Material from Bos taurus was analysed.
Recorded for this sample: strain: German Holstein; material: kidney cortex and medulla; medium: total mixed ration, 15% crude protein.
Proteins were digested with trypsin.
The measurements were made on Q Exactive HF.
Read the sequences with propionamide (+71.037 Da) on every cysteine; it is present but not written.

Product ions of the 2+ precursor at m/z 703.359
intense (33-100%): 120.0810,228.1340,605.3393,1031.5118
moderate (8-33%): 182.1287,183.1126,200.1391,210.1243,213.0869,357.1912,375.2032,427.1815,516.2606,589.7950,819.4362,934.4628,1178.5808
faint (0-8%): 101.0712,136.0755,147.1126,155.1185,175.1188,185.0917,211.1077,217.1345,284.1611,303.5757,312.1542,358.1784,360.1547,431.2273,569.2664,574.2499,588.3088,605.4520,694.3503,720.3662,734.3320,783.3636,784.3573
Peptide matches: {"QVFPDVDPGYLR": 0.99}
PTMs: none
Calculated mass: 1404.7038 Da
Matched intensity: 90%
Protein match: Aromatic-L-amino-acid decarboxylase (DDC, P27718)
What each peak is: a(1) 101.0712 | imm(F) 120.0810 | imm(Y) 136.0755 | y(1) 175.1188 | int PD-CO 185.0917 | a(2) 200.1391 | b(2)-H2O 210.1243 | b(2)-NH3 211.1077 | int PD 213.0869 | b(2) 228.1340 | int PDV 312.1542 | b(3)-H2O 357.1912 | b(3)-NH3 358.1784 | int FPD 360.1547 | b(3) 375.2032 | int PDVD 427.1815 | int PGYL 431.2273 | y(9)++ 516.2606 | b(5)-H2O 569.2664 | y(5)-NH3 588.3088 | y(10)++ 589.7950 | y(5) 605.3393 | parent-H2O++ 694.3503 | y(6) 720.3662 | b(7)-H2O 783.3636 | b(7)-NH3 784.3573 | y(7) 819.4362 | y(8) 934.4628 | y(9) 1031.5118 | y(10) 1178.5808